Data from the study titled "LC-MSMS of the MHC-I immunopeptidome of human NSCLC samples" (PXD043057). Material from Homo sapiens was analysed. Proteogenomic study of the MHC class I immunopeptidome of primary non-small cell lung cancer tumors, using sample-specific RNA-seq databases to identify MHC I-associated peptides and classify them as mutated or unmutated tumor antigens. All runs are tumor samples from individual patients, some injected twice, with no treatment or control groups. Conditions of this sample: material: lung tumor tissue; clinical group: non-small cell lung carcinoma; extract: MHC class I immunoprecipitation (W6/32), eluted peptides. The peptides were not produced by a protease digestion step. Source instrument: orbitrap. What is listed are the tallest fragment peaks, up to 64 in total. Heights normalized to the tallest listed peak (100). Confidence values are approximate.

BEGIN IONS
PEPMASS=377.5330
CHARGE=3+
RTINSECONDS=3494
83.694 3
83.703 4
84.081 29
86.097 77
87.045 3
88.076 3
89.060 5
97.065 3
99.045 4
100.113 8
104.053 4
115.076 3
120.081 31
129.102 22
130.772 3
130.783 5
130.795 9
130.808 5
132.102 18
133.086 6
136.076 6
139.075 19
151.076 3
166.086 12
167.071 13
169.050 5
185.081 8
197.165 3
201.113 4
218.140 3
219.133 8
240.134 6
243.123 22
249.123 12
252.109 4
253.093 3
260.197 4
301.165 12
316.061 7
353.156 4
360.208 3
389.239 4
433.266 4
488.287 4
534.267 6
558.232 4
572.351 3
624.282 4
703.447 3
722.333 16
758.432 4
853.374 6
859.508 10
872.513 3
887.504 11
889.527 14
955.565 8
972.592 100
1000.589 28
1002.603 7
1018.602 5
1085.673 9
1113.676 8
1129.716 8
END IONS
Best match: DHFTGAIEKL, 0.98
Precursor mass error: +0.4 ppm | Matched intensity: 25% | Bonds covered: 5 of 9 | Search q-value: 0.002 | From protein: Protein BCAP (ODF2L, Q9ULJ1) | Neutral mass: 1129.577 Da
Annotated peaks:
ion	m/z
imm. L/I	86.097
imm. F	120.081
imm. K-17	84.081
y(1)	132.102
b(5)	558.232
y(2)	260.197
y(3)	389.239
b(2)	253.093